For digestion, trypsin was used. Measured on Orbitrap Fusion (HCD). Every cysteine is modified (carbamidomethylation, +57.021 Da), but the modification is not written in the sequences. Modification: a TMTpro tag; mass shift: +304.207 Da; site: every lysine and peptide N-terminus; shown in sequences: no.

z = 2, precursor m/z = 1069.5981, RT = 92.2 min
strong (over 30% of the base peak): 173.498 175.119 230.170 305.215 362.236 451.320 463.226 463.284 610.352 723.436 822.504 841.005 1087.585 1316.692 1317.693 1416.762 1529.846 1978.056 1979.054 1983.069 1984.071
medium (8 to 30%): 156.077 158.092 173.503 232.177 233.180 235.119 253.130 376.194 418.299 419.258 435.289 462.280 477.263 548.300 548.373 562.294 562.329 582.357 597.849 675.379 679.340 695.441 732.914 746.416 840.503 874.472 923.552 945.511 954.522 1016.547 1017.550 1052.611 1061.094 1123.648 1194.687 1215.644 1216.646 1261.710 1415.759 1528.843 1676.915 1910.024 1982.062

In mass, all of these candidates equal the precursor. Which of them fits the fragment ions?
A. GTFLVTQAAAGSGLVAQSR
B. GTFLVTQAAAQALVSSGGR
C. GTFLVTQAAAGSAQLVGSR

It is B, GTFLVTQAAAQALVSSGGR.

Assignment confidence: 99%
What each peak is:
158.092 → y1-NH3
175.119 → y1
305.215 → cleaved tag
362.236 → b1
376.194 → y4
435.289 → a2
463.226 → y5
463.284 → b2
562.294 → y6
582.357 → a3
610.352 → b3
675.379 → y7
695.441 → a4
723.436 → b4
746.416 → y8
822.504 → b5
874.472 → y9
923.552 → b6
945.511 → y10
1016.547 → y11
1017.550 → y11 isotope
1061.094 → precursor-NH3++
1087.585 → y12
1215.644 → y13
1316.692 → y14
1415.759 → y15
1528.843 → y16